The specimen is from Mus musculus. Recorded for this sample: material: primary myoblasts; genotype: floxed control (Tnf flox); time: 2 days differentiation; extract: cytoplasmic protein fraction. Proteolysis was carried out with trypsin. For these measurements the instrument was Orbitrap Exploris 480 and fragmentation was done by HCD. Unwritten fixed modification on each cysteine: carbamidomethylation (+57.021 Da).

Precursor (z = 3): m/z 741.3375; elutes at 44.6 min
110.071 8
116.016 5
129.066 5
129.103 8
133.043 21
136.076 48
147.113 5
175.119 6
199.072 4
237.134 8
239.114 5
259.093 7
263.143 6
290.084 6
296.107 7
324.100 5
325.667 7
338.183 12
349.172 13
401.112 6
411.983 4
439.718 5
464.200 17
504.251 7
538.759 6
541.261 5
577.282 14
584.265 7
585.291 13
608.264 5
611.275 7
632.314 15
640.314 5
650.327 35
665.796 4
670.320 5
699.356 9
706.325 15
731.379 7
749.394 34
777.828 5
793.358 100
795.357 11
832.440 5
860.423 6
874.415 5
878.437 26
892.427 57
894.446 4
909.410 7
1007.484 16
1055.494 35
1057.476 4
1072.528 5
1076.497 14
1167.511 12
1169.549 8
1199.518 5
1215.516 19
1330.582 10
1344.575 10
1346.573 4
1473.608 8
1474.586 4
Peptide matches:
* VHTPSGAVEECYVSELDSDK 0.99
Mods: only the fixed ones | Molecular formula: C93H144N24O37S | Calculated mass: 2220.9845 Da | Precursor mass error: +2.8 ppm | Share of listed intensity explained: 81% | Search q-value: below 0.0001 | Observed mass: 2220.991 Da | Stretches of unproven order: V1-H2, P4-A7, S18-D19
Fragment ions: H immonium at 110.071, int GA at 129.066, y1-H2O at 129.103, C(cam) immonium at 133.043, Y immonium at 136.076, y1 at 147.113, b2 at 237.134, int HT at 239.114, int EE at 259.093, int CY-CO at 296.107, int CY at 324.100, b7^2 at 325.667, b3 at 338.183, y3 at 349.172, b9^2 at 439.718, y4 at 464.200, b10^2 at 504.251, int PSGAVE at 541.261, y5 at 577.282, b11^2 at 584.265, y10^2 at 608.264, b7-H2O at 632.314, b7 at 650.327, b12^2 at 665.796, y6 at 706.325, b8-H2O at 731.379, b8 at 749.394, y13-H2O^2 at 777.828, y7 at 793.358, b9-H2O at 860.423, y8-H2O at 874.415, b9 at 878.437, y8 at 892.427, b10 at 1007.484, y9 at 1055.494, b11 at 1167.511, y10 at 1215.516, b12 at 1330.582, y11 at 1344.575, y12 at 1473.608